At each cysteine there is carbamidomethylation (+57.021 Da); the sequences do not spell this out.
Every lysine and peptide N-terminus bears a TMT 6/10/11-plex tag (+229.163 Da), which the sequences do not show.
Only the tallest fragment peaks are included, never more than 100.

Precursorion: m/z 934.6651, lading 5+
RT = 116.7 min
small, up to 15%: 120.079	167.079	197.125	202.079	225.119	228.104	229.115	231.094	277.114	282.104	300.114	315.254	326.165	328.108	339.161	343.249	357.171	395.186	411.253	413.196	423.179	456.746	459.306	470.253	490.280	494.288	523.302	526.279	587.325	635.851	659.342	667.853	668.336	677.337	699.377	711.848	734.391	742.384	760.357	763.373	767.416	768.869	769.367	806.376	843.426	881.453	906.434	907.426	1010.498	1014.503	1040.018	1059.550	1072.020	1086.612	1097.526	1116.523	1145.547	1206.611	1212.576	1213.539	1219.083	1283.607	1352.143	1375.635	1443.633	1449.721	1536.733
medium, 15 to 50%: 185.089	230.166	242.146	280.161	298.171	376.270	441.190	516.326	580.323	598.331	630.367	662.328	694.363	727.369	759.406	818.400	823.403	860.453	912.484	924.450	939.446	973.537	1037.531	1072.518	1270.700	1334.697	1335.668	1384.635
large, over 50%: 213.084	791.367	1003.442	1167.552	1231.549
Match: LM[+15.9949]GDEPDLDPDINKDFFESNVLQLDPSLLTENGM[+15.9949]K 99%
Mods: oxidation on M2 and oxidation on M34
Molecular formula: C196[13C]12H329N44[15N]3O69S2
Calculated monoisotopic mass: 4668.3435 Da
Intensity explained: 84%
Backbone bonds with an ion: 22 of 34
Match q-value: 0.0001
Protein: Ubiquitin carboxyl-terminal hydrolase 9X (Usp9x, P70398)
Observed mass: 4668.289 Da
Residues whose order the peaks leave open: G3-D4, P6-D7, P10-D11, I12-K14, S19-L24, P26-L28
Fragment assignments:
120.079 immonium F
167.079 internal-PS-18
185.089 internal-PS
202.079 internal-SN
213.084 internal-PD
229.115 internal-DL
230.166 intact tag
231.094 internal-TE
242.146 internal-LQ
277.114 internal-FE
280.161 internal-PSL-18
282.104 internal-DPS-18
298.171 internal-PSL
300.114 internal-DPS
315.254 a1
326.165 internal-PDL
328.108 internal-DPD
343.249 b1
357.171 internal-QLD
376.270 y1
411.253 internal-PSLL
413.196 internal-LDPS
441.190 internal-PDLD
459.306 y2-64
470.253 internal-LQLD
490.280 b2
516.326 y3-64
523.302 y2
580.323 y3
587.325 internal-NKD
598.331 b4-64
630.367 y4-64
635.851 y10-64^2
659.342 y10-17^2
662.328 b4
667.853 y10^2
677.337 y4-17
694.363 y4
727.369 b5-64
734.391 internal-NKDF
759.406 y5-64
763.373 a5
767.416 internal-KDFF
791.367 b5
806.376 y5-17
823.403 y5
860.453 y6-64
906.434 y6-18
907.426 y6-17
912.484 internal-PDINKD
924.450 y6
939.446 b7-64
973.537 y7-64
1003.442 b7
1014.503 b14^2
1037.531 y7
1072.020 b15^2
1072.518 b15^2 isotope
1086.612 y8-64
1116.523 b8
1145.547 b16^2
1167.552 b9-64
1213.539 b9-18
1219.083 b17^2
1231.549 b9
1270.700 y10-64
1283.607 b18^2
1334.697 y10
1375.635 b20-17^2
1443.633 b11
1449.721 y11

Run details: The sample derives from Mus musculus. Proteolysis was carried out with trypsin. Fragmentation: HCD; instrument: Orbitrap Exploris 240.